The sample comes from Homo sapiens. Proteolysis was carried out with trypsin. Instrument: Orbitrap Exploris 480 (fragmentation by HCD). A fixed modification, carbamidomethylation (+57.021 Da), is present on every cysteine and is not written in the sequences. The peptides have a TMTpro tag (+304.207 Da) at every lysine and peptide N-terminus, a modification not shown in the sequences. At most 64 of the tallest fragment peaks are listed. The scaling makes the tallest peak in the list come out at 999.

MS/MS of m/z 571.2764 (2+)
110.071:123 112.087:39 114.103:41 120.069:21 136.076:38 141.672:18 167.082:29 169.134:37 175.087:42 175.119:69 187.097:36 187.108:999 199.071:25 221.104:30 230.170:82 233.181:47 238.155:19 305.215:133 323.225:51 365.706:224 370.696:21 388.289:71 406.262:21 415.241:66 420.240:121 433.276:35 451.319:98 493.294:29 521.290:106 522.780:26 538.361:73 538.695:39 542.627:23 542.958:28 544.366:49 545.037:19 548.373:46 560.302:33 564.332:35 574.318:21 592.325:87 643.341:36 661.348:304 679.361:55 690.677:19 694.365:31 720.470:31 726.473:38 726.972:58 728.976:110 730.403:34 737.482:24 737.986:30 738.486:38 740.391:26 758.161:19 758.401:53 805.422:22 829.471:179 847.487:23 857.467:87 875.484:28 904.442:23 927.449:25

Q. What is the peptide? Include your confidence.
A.
#1 DTAS(ph)PVPA, probability 0.99

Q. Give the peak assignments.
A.
187.11: y2
305.22: intact tag
420.24: b1
493.29: a2
521.29: b2
564.33: a3
574.32: b3-H2O
592.33: b3
661.35: b4-H3PO4
758.40: b5-H3PO4
857.47: b6-H3PO4

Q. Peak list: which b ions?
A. b1, b2 and b3.

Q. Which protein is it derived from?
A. Distal membrane-arm assembly complex protein 2 (DMAC2, Q9NW81), residues 250 to 257.

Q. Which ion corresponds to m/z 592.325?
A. m/z 592.325 = b3; the first 3 residues (DTA), charge 1+.

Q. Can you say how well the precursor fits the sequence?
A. theoretical_mz=571.2767; error=-0.5 ppm.